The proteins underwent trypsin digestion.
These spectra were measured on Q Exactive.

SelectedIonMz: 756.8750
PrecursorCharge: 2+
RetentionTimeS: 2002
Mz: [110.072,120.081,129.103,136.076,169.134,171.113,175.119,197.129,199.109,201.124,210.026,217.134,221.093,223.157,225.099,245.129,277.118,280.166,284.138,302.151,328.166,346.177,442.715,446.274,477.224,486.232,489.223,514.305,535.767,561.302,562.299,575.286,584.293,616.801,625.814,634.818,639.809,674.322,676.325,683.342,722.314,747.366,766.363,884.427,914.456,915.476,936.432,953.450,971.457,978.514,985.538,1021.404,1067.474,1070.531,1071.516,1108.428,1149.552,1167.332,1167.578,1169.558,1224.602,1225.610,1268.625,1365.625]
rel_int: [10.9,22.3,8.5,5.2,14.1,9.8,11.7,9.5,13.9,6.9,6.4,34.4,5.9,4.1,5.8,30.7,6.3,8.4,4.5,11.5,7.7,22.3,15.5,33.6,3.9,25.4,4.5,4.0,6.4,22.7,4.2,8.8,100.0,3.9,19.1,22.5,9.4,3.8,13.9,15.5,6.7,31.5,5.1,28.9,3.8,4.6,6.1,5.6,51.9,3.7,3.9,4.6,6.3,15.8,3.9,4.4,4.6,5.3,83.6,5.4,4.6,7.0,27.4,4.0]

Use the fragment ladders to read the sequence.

The precursor ion at m/z 756.8750 carries charge 2+, so its neutral mass is 1511.735 Da.

Stepping through the y ions from the C-terminus, beginning from water plus a proton (19.018):
y1 175.119: +156.101 = R
y(n) 446.274: +271.155 = residues left unassigned
y(n) 561.302: +115.028 = D
y(n) 676.325: +115.023 = D
y(n) 747.366: +71.041 = A
y(n) 884.427: +137.061 = H
y(n) 971.457: +87.030 = S
y(n) 1070.531: +99.074 = V
y(n) 1167.578: +97.047 = P
y(n) 1268.625: +101.047 = T
Spacing between the final y ion and MH+: 244.12 = a gap that may be F + P, or L/I + M (this step gives no order)

Starting from a proton (1.007), the b series reads from the N-terminus:
b2 245.129: +244.122 = a gap that may be F + P, or L/I + M (this step gives no order)
b3 346.177: +101.048 = T
b(n) 1067.474: +721.297 = residues left unassigned

So far the sequence reads (244.122 Da)TPVSHADD(271.155 Da)R, with masses in place of the unread parts.

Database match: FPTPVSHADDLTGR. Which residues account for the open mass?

Gap 244.122 -> FP (244.121)
Gap 271.155 -> LTG (271.153)
Calculated mass 1511.737 Da; observed 1511.735 Da.

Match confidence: very high, 99%
Annotation: y1 (175.119); y4 (446.274); y5 (561.302); y6 (676.325); y7 (747.366); y8 (884.427); y8^2 (442.715); y9 (971.457); y9^2 (486.232); y10 (1070.531); y10^2 (535.767); y11 (1167.578); y11^2 (584.293); y12 (1268.625); y12^2 (634.818); y13^2 (683.342); b2 (245.129); b3 (346.177); b10 (1067.474); y9-H2O (953.450); y9-H2O^2 (477.224); y11-H2O^2 (575.286); y12-H2O^2 (625.814); b3-H2O (328.166); a2 (217.134); int(PV-CO) (169.134); int(PT-CO) (171.113); int(PV) (197.129); int(PT) (199.109); int(SH) (225.099); H immonium (110.072); F immonium (120.081)